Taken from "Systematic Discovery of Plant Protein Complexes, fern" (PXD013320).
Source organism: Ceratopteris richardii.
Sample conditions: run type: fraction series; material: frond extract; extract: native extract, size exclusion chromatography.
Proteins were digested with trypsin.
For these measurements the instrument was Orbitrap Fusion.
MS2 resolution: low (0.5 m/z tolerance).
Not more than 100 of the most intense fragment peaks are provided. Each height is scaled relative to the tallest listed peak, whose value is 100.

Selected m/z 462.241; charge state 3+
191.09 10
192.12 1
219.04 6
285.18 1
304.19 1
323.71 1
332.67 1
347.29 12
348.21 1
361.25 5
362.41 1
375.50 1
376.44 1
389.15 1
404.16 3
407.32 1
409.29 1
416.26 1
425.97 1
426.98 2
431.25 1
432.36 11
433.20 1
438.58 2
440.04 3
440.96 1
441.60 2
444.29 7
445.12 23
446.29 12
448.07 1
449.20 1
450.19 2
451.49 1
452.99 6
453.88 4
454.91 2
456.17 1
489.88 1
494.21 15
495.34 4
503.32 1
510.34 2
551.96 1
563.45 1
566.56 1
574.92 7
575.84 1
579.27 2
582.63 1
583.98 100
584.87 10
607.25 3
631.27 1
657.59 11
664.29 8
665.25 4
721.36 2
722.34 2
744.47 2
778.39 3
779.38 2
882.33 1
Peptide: AFFHAFGLSM[Oxidation]IK (confidence 0.99)
Formula: C67H97N15O15S | Calculated monoisotopic mass: 1383.7009 Da | Backbone bonds with an ion: 6 of 11 | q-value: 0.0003 | Protein: Peroxidase (KP509_04G091700, A0A8T2UZH0) | Location: 314-325 | Order not shown by the fragments: F3-H4, A5-F6, S9-K12
Marked peaks: 191.09 -> a2, 219.04 -> b2, 361.25 -> b6^2, 441.60 -> y8^2, 494.21 -> y4, 495.34 -> y4+i, 574.92 -> y10-H2O^2, 583.98 -> y10^2, 607.25 -> y5, 657.59 -> y11^2, 664.29 -> y6, 665.25 -> y6+i, 721.36 -> b6, 778.39 -> b7, 779.38 -> b7+i